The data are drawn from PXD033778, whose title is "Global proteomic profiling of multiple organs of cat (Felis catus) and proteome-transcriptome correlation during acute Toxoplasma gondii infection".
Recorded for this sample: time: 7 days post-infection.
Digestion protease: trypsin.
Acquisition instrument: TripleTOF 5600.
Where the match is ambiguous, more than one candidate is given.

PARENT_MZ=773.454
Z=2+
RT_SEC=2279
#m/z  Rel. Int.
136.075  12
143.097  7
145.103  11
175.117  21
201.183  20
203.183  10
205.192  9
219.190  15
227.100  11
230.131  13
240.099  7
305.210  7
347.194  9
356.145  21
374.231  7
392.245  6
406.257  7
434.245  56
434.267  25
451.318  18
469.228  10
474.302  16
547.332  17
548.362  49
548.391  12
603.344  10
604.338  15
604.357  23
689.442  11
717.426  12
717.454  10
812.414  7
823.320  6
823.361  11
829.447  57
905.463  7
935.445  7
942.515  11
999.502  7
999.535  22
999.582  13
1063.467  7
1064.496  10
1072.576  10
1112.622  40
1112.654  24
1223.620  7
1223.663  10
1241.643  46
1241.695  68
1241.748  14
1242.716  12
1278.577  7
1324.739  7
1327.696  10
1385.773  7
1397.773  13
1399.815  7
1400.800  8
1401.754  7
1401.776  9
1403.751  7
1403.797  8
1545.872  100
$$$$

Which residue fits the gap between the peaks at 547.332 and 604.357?
The residue mass of glycine (G) is 57.021, which matches the gap of 57.025.

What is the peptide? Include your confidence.
[iTRAQ8plex]-ELGLPEELVSR
Confidence: high

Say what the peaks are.
175.117: y1; 305.210: tag ion; 356.145: internal PEE; 406.257: a1; 434.245: b1; 469.228: internal LPEE; 474.302: y4; 547.332: b2; 603.344: y5; 604.357: b3; 689.442: a4; 717.454: b4; 812.414: y7-NH3; 829.447: y7; 942.515: y8; 999.535: y9; 1072.576: b7; 1112.622: y10; 1545.872: prec

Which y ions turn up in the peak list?
y1, y4, y5, y7, y8, y9 and y10.